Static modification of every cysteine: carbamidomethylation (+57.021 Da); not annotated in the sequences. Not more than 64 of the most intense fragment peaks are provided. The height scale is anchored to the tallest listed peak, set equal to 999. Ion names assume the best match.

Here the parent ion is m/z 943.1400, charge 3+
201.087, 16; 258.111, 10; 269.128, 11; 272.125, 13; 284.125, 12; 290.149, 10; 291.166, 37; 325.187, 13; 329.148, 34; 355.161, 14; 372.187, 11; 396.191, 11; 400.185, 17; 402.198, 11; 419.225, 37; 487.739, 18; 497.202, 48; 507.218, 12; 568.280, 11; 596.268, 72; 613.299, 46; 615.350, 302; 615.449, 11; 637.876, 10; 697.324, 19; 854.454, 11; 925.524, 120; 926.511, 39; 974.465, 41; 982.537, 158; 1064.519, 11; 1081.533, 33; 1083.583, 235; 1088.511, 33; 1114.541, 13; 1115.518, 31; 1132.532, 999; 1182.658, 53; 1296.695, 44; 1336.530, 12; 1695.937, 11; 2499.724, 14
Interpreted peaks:
291.166 → y3
419.225 → y4
615.350 → y6
925.524 → y10
982.537 → y11
1083.583 → y12
1182.658 → y13
1296.695 → y14
402.198 → y4-NH3
1114.541 → b10-H2O
1115.518 → b10-NH3
201.087 → int AE
258.111 → int GAE
269.128 → int GPGG
272.125 → int AEA
325.187 → int PVQ
329.148 → int GAEA
372.187 → int GEKG
Peptide: VEFDVVEGEKGAEAANVTGPGGVPVQGSK (prob. 90%)
Calculated mass: 2826.4036 Da | Precursor mass error: -1.9 ppm | Backbone bonds with an ion: 8 of 28 | Taxon: Homo sapiens | Stretches of unproven order: V1-A15, P20-V23, P24-V25, G27-K29

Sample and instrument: Sample origin: Homo sapiens. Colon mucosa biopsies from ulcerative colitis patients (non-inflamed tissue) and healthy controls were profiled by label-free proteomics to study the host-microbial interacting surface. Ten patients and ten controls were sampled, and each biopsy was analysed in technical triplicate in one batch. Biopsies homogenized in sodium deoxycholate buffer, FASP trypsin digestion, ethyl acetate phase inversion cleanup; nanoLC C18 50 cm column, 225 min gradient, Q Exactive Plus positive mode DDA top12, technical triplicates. The sample: material: colon mucosa biopsy (sigmoid); clinical group: ulcerative colitis (non-inflamed tissue); method: nanoLC C18, Q Exactive Plus, positive DDA, label-free. Tandem mass spectra were obtained by HCD.